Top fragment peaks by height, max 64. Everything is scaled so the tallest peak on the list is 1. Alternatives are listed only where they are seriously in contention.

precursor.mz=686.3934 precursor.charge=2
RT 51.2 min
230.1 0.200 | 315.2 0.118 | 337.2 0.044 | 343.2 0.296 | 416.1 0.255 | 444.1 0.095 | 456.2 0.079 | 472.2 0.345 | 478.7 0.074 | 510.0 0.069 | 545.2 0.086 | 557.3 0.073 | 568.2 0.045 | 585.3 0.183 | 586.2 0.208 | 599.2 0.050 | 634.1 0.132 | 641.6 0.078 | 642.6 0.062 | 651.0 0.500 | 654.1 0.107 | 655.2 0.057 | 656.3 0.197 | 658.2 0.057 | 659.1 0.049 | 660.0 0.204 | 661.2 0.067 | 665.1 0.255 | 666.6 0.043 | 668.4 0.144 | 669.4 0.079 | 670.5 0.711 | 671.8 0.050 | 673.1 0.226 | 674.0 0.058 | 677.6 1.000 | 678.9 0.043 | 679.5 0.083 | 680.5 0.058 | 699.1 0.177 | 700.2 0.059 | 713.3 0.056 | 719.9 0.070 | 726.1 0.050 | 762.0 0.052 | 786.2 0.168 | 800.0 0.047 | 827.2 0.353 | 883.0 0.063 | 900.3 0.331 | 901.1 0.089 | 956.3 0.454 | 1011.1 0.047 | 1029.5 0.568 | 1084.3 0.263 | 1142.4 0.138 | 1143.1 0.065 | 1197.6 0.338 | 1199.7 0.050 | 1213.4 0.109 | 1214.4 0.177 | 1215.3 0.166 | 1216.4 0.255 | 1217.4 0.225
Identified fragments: 315.2 a1 | 337.2 y5++ | 343.2 b1 | 416.1 y3 | 444.1 a2 | 472.2 b2 | 545.2 y4 | 568.2 b3-H2O | 586.2 b3 | 673.1 y5 | 674.0 y5 iso1 | 677.6 parent-H2O++ | 699.1 b4 | 700.2 b4 iso1 | 786.2 y6 | 827.2 b5 | 900.3 y7 | 901.1 y7 iso1 | 956.3 b6 | 1029.5 y8 | 1084.3 b7 | 1197.6 b8
Peptide: [+229.1629]-IENLQEQLR
Estimated confidence: firm
Modified residues: a TMT 6/10/11-plex tag on the N-terminus | Molecular formula: C56[13C]4H103N16[15N]O19 | Explained intensity: 51% | Cleavages seen: 8 of 8 | Residues whose order the peaks leave open: none

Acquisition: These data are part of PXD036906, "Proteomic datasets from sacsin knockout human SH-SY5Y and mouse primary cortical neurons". Sampled organism(s): Mus musculus. The proteins underwent trypsin digestion. Fragmentation was carried out by CID. MS2 resolution: low (0.5 m/z tolerance).